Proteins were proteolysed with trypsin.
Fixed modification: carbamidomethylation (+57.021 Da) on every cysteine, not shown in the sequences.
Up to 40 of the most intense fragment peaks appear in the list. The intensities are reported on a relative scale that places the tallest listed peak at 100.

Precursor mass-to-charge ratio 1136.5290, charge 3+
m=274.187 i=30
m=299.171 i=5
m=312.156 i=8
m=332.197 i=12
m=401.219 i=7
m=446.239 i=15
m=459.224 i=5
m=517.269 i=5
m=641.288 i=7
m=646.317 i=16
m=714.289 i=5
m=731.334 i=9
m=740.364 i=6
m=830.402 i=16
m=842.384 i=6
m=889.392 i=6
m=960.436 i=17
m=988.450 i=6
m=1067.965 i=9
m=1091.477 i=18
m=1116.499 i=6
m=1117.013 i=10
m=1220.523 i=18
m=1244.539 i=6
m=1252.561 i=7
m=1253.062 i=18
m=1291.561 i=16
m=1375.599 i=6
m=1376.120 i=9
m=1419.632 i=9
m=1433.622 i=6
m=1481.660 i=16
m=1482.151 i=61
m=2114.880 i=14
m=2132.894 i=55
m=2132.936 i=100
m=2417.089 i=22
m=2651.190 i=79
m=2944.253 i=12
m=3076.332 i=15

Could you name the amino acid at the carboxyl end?
The residue is arginine (R).

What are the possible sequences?
FALNPDVFSGQVPQTEEEKAEMAQDEQDVR
Match confidence: confident
Other candidates: none close

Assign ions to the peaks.
y18 = 2132.936, y23 = 2651.190, y2 = 274.187, y21 = 2417.089, y22 2+ isotope = 1253.062, y9 = 1091.477, y10 = 1220.523, y8 = 960.436, y5 = 646.317, y11 = 1291.561, y26 2+ = 1481.660, y27 = 3076.332, b4 = 446.239, b3 = 332.197, y12 = 1419.632, internal PDV = 312.156, b6-NH3 = 641.288, y22 2+ = 1252.561, y7 = 889.392, b7-NH3 = 740.364, y19 2+ = 1116.499, internal PQTEEE = 714.289, internal PDVF = 459.224, y4 = 517.269, internal ALN = 299.171

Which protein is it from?
Clustered mitochondria protein homolog (CLU1, A0A8S8ZTN5), residues 607 to 636.

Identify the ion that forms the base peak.
m/z 2132.936 is y18: the last 18 residues (PQTEEEKAEMAQDEQDVR), charge 1+.

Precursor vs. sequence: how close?
The m/z should be 1136.5281 in theory, so the error is +0.8 ppm.

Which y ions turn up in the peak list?
y2, y4, y5, y7, y8, y9, y10, y11, y12, y18, y19, y21, y22, y23, y26 and y27.